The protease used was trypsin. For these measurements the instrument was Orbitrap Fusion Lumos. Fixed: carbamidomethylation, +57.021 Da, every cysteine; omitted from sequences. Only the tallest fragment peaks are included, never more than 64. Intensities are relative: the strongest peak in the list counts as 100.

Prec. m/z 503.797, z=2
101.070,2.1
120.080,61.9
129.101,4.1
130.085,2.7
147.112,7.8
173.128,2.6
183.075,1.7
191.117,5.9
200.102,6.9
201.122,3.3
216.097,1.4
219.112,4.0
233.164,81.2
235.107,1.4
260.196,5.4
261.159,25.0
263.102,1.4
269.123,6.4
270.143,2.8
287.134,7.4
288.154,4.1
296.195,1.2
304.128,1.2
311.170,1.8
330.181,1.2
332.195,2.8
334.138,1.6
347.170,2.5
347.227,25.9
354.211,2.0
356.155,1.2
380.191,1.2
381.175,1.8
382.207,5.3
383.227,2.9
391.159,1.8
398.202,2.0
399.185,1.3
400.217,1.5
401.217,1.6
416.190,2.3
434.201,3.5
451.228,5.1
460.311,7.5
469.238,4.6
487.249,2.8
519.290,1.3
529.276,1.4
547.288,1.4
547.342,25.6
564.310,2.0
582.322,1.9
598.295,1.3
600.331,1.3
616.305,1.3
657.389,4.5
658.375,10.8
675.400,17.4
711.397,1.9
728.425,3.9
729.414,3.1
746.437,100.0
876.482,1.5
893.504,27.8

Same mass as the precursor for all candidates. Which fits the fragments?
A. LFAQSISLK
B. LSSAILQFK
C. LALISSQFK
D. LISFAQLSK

Candidate A: LFAQSISLK. Matched b and y ions by option: 11 for A, 4 for B, 2 for C and 3 for D.

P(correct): 99%
Labelled peaks:
* 101.070 = immonium Q
* 120.080 = immonium F
* 129.101 = y_1-H2O
* 130.085 = y_1-NH3
* 147.112 = y_1
* 173.128 = internal SI-CO
* 191.117 = internal FA-CO
* 200.102 = internal AQ
* 201.122 = internal SI
* 216.097 = internal QS
* 219.112 = internal FA
* 233.164 = a_2
* 260.196 = y_2
* 261.159 = b_2
* 269.123 = internal AQS-H2O
* 270.143 = internal SIS-H2O
* 287.134 = internal AQS
* 288.154 = internal SIS
* 332.195 = b_3
* 347.170 = internal FAQ
* 347.227 = y_3
* 400.217 = internal AQSI
* 434.201 = internal FAQS
* 460.311 = y_4
* 519.290 = a_5
* 529.276 = b_5-H2O
* 547.288 = b_5
* 547.342 = y_5
* 657.389 = y_6-H2O
* 658.375 = y_6-NH3
* 675.400 = y_6
* 728.425 = y_7-H2O
* 729.414 = y_7-NH3
* 746.437 = y_7
* 876.482 = y_8-NH3
* 893.504 = y_8